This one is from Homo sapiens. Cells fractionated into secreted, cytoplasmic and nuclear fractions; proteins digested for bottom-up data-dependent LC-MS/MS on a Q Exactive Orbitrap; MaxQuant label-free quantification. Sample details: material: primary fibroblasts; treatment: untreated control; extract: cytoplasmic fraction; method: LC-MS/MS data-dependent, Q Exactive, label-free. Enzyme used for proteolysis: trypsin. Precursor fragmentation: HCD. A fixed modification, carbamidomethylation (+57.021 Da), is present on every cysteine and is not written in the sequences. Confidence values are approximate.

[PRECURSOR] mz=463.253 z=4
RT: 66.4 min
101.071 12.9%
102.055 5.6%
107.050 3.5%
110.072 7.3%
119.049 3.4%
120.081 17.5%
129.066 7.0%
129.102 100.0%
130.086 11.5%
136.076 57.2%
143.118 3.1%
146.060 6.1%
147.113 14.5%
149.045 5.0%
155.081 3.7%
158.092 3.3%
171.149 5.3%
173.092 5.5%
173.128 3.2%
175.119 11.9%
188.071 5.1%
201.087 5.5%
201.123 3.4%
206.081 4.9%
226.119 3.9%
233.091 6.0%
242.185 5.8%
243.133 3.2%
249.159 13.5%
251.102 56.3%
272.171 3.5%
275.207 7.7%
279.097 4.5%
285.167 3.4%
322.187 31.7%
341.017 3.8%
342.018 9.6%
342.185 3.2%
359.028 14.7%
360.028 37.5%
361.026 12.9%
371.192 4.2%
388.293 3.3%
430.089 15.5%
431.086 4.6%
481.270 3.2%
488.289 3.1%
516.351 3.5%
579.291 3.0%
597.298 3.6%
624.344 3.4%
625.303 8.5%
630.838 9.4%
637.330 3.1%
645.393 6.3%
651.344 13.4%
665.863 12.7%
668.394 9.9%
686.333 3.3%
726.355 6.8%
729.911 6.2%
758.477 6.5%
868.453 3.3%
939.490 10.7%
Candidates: {"DYIKAEEDKLEQIKK": "99%"}
Modified residues: none
Molecular formula: C82H136N20O28
Theoretical neutral mass: 1848.9833 Da
Matched intensity: 46%
Cleavages seen: 9 of 14
Organism: Homo sapiens
Precursor neutral mass: 1848.983 Da
What each peak is:
147.113	y1
275.207	y2
388.293	y3
516.351	y4
645.393	y5
758.477	y6
665.863	y11++
729.911	y12++
279.097	b2
129.102	y1-H2O
130.086	y1-NH3
251.102	a2
371.192	int. LEQ
101.071	Q immonium
102.055	E immonium
136.076	Y immonium